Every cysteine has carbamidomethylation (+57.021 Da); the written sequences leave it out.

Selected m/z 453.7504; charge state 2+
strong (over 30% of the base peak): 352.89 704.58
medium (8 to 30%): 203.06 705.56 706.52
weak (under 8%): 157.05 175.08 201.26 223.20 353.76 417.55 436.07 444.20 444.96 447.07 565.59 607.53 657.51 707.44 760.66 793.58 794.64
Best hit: SDPYAILK [99%]
Chemical formula: C42H67N9O13 | Calculated monoisotopic mass: 905.4858 Da | Intensity explained: 84% | Backbone bonds with an ion: 2 of 7 | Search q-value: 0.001 | Protein match: C2 domain-containing protein (SELMODRAFT_439849, D8R7S6) | Protein's organism: Selaginella moellendorffii | Observed mass: 905.486 Da | Stretches of unproven order: S1-D2, Y4-K8
Annotated peaks: 175.08 -> a2, 203.06 -> b2, 352.89 -> y6^2, 444.96 -> precursor-H2O^2, 607.53 -> y5, 704.58 -> y6, 705.56 -> y6 isotope

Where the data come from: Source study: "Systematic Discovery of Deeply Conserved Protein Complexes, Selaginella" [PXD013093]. The sample is from Selaginella moellendorffii. Recorded for this sample: run type: fraction series; material: green tissue; extract: native protein extract, size exclusion chromatography; fraction: SEC fraction 30. Digestion: trypsin. The mass spectrometer used for acquisition was Orbitrap Fusion Lumos. Fragment tolerance: 0.5 m/z.